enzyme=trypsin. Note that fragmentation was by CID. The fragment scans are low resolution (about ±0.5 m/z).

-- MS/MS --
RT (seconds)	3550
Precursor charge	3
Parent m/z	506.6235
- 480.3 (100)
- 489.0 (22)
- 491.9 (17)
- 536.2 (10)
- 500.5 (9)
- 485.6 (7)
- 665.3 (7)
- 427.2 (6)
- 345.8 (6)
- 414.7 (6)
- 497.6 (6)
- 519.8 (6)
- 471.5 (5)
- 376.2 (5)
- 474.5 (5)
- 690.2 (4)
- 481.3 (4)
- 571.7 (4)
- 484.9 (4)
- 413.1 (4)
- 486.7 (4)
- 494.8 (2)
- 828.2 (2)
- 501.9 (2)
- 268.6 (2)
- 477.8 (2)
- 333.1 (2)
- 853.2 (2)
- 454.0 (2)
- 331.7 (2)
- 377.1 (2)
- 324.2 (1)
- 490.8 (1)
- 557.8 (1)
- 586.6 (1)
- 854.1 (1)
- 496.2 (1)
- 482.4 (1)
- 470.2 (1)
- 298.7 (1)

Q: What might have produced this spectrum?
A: (+229.16)-HIPLYEC(+57.02)K(+229.16)
P(correct): 0.99

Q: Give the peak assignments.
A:
| m/z | ion |
|---|---|
| 268.6 | y2++ |
| 345.8 | b4++ |
| 376.2 | y1 |
| 377.1 | y1 13C |
| 414.7 | y4++ |
| 427.2 | b5++ |
| 471.5 | y5++ |
| 480.3 | b2 |
| 481.3 | b2 13C |
| 491.9 | b6++ |
| 500.5 | parent-H2O+++ |
| 519.8 | y6++ |
| 536.2 | y2 |
| 571.7 | b7++ |
| 665.3 | y3 |
| 690.2 | b4 |
| 828.2 | y4 |

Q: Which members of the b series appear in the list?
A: b2, b4, b5, b6 and b7.

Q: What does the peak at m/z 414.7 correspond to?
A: m/z 414.7: y4++, the last 4 residues (YECK), charge 2+.

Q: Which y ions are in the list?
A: y1, y2, y3, y4, y5 and y6.

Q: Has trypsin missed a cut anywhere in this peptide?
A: There are none.